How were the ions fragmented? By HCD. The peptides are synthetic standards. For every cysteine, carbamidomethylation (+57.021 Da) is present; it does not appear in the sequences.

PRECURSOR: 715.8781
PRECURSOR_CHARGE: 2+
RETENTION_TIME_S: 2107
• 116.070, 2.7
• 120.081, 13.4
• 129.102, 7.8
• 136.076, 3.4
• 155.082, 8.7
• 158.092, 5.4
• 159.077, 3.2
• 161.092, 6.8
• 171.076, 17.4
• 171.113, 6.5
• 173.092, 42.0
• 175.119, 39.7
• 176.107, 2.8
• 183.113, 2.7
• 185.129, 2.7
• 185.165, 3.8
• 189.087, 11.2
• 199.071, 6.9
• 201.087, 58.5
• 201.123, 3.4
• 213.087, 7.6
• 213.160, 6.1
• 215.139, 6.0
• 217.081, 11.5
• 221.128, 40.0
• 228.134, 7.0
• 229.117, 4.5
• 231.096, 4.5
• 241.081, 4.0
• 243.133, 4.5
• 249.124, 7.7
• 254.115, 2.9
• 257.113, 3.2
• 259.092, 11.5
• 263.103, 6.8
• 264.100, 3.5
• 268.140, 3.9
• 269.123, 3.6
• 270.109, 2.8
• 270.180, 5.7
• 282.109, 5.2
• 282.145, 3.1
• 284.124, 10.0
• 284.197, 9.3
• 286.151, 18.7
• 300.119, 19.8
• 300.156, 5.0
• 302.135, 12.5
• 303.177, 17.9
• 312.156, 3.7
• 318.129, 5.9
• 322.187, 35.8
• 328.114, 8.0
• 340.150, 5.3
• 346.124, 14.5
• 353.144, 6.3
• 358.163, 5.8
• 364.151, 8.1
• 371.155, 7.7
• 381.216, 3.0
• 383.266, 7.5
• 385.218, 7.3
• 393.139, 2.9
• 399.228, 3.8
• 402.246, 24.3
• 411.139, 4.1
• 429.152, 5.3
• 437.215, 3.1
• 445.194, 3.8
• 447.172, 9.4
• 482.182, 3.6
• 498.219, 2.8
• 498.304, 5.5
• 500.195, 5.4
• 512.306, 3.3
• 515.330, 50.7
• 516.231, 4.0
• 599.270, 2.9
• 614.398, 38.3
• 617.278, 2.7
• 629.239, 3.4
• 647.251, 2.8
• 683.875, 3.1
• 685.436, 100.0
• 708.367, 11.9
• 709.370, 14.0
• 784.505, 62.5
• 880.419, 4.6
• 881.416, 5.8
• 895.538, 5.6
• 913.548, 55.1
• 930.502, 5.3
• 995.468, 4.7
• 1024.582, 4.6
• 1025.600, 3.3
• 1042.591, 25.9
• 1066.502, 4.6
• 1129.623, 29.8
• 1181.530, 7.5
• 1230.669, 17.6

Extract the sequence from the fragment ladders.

With a charge of 2+, the precursor at m/z 715.8781 amounts to 1429.742 Da as a neutral molecule.

y ladder (C-terminus first), start = water + proton (19.018):
y1 175.119: +156.101 = R
y2 303.177: +128.058 = Q
y3 402.246: +99.069 = V
y4 515.330: +113.084 = L/I
y5 614.398: +99.068 = V
y6 685.436: +71.038 = A
y7 784.505: +99.069 = V
y8 913.548: +129.043 = E
y9 1042.591: +129.043 = E
y10 1129.623: +87.032 = S
y11 1230.669: +101.046 = T
Subtract the last y ion from the whole peptide (MH+): 200.08 = a gap that may be A + E (this step gives no order)

We read the b series from the N-terminus, starting from a proton (1.007):
b2 201.087: +200.080 = a gap that may be A + E (this step gives no order)
b3 302.135: +101.048 = T
b(n) 647.251: +345.116 = a gap of unknown composition

Together the steps give (200.080 Da)TSEEVAVLVQR, with each open stretch written as its mass. Mass does not tell L from I, so L stands for either.

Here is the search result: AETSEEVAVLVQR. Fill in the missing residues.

The gap of 200.080 is AE, calculated 200.080.
The peptide's calculated mass is 1429.741 Da.

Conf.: near certain
Ions assigned: 158.092 is y1-NH3, 161.092 is int. TS-CO, 171.076 is int. TS-H2O, 171.113 is int. VA, 173.092 is a2, 175.119 is y1, 185.165 is int. VL-CO, 189.087 is int. TS, 199.071 is int. SE-H2O, 201.087 is b2, 201.123 is int. EV-CO, 213.087 is int. ET-H2O, 213.160 is int. VL, 217.081 is int. SE, 228.134 is int. VQ, 229.117 is int. EV, 231.096 is int. ET, 241.081 is int. EE-H2O, 259.092 is int. EE, 270.180 is int. VAV, 282.145 is int. EVA-H2O, 284.124 is b3-H2O, 284.197 is int. AVL, 286.151 is y2-NH3, 300.119 is int. ETS-H2O, 300.156 is int. EVA, 302.135 is b3, 303.177 is y2, 318.129 is int. ETS, 328.114 is int. SEE-H2O, 340.150 is int. EEV-H2O, 346.124 is int. SEE, 358.163 is int. EEV, 371.155 is b4-H2O, 383.266 is int. VAVL, 385.218 is y3-NH3, 402.246 is y3, 445.194 is int. SEEV, 447.172 is int. ETSE, 498.304 is y4-NH3, 500.195 is b5-H2O, 515.330 is y4, 614.398 is y5, 629.239 is b6-H2O, 647.251 is b6, 685.436 is y6, 784.505 is y7, 895.538 is y8-H2O, 913.548 is y8, 1024.582 is y9-H2O, 1042.591 is y9, 1129.623 is y10, 1230.669 is y11